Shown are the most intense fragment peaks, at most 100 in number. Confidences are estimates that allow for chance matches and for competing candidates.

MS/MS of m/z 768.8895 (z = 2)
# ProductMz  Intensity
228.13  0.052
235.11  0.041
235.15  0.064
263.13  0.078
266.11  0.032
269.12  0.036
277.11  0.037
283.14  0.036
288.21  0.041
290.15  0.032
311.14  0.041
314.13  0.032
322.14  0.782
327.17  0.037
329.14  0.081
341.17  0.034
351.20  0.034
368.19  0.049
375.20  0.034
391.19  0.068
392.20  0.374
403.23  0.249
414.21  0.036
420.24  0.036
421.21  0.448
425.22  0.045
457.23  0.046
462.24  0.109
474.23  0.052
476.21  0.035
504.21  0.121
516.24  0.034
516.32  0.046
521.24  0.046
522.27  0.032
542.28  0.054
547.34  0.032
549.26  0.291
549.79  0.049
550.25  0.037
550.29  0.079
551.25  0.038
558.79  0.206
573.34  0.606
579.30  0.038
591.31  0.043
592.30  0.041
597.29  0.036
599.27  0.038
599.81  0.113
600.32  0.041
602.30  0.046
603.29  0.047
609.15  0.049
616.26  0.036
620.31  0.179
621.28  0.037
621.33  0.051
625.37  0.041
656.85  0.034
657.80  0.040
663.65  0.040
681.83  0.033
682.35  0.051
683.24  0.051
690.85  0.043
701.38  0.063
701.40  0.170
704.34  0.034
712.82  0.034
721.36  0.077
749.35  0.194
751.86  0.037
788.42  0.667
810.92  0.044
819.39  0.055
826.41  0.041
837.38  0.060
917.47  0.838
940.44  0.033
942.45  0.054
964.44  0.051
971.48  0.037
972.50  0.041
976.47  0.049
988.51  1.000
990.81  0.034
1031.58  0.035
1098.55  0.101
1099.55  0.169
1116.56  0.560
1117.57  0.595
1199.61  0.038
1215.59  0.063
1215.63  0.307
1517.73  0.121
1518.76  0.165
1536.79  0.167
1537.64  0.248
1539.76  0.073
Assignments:
mz,ion
228.13,int VQ
235.11,int AY
290.15,y2
322.14,b3
329.14,int QAE
403.23,y3
421.21,b4
462.24,int AYVQ
516.32,y4
549.26,b5
549.79,y10-H2O++
558.79,y10++
573.34,y5
599.81,y11-NH3++
602.30,b6-H2O
620.31,b6
701.40,y6
749.35,b7
788.42,y7
917.47,y8
964.44,b9
971.48,y9-NH3
988.51,y9
1098.55,y10-H2O
1099.55,y10-NH3
1116.56,y10
1117.57,y10 M+1
1215.63,y11
Rank 1: SAYVQAESQGLLDR (very high, 99%)
Elemental formula: C65H105N19O24
Precursor error: +4.2 ppm
Intensity explained: 66%
Bonds covered: 10 of 13
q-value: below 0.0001
Source protein: Beta-lactamase repressor (CCNA_01578, A0A0H3C9S9)
Location: 71-84
Taxon: Caulobacter vibrioides
Precursor neutral mass: 1535.764 Da
Residues the ladder does not order: S1-Y3, D13-R14

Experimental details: The sample was prepared from Caulobacter vibrioides NA1000. Digestion was done with trypsin. MS/MS acquired on timsTOF Pro.